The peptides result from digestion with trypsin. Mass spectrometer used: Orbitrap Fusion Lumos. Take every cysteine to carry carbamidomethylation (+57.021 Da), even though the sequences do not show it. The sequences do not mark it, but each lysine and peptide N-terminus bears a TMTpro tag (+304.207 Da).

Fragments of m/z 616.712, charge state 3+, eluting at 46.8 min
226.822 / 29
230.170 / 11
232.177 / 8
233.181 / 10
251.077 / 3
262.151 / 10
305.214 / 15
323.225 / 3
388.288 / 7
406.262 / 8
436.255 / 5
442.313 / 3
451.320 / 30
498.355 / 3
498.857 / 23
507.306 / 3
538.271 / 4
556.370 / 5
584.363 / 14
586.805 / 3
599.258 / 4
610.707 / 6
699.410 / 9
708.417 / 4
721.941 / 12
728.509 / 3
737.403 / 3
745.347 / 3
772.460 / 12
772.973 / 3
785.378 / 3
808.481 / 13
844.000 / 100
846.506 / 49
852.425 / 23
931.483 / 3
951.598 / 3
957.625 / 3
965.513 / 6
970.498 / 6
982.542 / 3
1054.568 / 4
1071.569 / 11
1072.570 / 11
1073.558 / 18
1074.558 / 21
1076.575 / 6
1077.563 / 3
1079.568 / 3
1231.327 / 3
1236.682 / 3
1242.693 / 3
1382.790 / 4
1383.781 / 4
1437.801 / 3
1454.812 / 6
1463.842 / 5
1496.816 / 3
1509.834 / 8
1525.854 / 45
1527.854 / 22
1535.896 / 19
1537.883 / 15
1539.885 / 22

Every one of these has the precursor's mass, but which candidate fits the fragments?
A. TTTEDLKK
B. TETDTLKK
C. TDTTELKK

Best fit: A

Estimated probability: 0.99
Interpreted peaks: [(451.320, "y1"), (498.857, "y3(2+)"), (852.425, "b5"), (305.214, "tag ion"), (721.941, "y7(2+)"), (699.410, "b7(2+)"), (406.262, "b1"), (610.707, "parent-H2O(3+)"), (965.513, "b6"), (556.370, "y4(2+)"), (442.313, "y2(2+)"), (737.403, "b4"), (507.306, "b2")]